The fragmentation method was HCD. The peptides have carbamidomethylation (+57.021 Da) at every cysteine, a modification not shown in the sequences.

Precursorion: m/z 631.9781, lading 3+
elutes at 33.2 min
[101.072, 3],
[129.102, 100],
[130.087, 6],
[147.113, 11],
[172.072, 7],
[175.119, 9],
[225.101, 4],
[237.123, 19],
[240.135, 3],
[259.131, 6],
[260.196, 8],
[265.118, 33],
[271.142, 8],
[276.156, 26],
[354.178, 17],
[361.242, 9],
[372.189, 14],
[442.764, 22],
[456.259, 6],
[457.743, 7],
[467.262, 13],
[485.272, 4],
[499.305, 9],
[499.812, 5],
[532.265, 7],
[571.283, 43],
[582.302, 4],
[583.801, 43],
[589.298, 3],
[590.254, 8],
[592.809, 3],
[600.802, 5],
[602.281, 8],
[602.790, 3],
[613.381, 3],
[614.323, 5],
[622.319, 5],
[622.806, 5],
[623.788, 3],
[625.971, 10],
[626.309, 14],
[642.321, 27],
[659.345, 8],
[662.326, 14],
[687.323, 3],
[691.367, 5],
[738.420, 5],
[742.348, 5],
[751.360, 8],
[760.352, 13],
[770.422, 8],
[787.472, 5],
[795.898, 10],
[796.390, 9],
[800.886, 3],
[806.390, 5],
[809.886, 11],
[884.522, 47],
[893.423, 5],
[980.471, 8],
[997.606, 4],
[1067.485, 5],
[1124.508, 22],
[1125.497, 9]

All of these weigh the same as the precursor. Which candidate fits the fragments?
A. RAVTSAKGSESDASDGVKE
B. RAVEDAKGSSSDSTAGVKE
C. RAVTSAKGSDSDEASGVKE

Best fit: B
A count of matched b and y ions gives 3 for A, 16 for B and 3 for C.

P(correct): 0.99
Annotated peaks: {"571.283": "b5", "642.321": "b6", "276.156": "y2", "1124.508": "y12", "662.326": "y14^2", "626.309": "precursor-NH3^3", "372.189": "DAKG internal", "760.352": "b16^2", "809.886": "b17^2", "625.971": "precursor-H2O^3", "602.281": "b12^2", "980.471": "y10", "751.360": "b16-H2O^2", "770.422": "b7", "457.743": "b9^2", "456.259": "b4", "259.131": "y2-NH3", "614.323": "a6", "691.367": "y7", "1067.485": "y11", "893.423": "y9", "806.390": "y8", "485.272": "y5-H2O", "687.323": "b14-H2O^2", "800.886": "b17-H2O^2"}